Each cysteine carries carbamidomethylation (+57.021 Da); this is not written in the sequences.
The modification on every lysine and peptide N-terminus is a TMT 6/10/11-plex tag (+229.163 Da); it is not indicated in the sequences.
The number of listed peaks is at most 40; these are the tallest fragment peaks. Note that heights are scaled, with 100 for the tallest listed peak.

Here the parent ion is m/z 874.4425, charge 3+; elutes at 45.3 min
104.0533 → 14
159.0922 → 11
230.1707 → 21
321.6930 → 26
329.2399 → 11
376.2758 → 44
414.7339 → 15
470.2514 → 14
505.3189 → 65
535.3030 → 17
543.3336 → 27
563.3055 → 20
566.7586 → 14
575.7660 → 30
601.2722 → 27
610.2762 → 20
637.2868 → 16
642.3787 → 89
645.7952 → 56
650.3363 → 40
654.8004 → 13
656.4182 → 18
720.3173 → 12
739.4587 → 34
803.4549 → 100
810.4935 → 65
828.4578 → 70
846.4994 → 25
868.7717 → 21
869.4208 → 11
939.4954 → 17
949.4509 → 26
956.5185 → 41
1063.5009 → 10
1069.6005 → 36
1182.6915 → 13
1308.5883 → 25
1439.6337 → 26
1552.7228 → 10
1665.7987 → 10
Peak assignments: M immonium = 104.0533 | W immonium = 159.0922 | cleaved tag = 230.1707 | y3++ = 321.6930 | y1+ = 376.2758 | y4++ = 414.7339 | y5-NH3++ = 470.2514 | y2+ = 505.3189 | y6++ = 535.3030 | b3+ = 563.3055 | y3+ = 642.3787 | b4+ = 650.3363 | y4+ = 828.4578 | p-NH3+++ = 868.7717 | y5-NH3+ = 939.4954 | b7+ = 949.4509 | y5+ = 956.5185 | b8+ = 1063.5009 | y6+ = 1069.6005 | y7+ = 1182.6915 | b11+ = 1308.5883 | b12+ = 1439.6337 | b13+ = 1552.7228 | b14+ = 1665.7987
Interpretation: GFESPSDNSSAMLLQWHEK - 0.99
Monoisotopic mass: 2620.2997 Da; Error: +2.3 ppm; Explained intensity: 59%; Backbone bonds with an ion: 12 of 18; Residues whose order the peaks leave open: G1-E3, P5-D7, S9-A11

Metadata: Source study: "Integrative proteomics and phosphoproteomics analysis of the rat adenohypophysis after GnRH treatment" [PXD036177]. Origin (species): Rattus norvegicus. Digestion of the proteins employed trypsin. Run on Q Exactive HF, fragmented with HCD.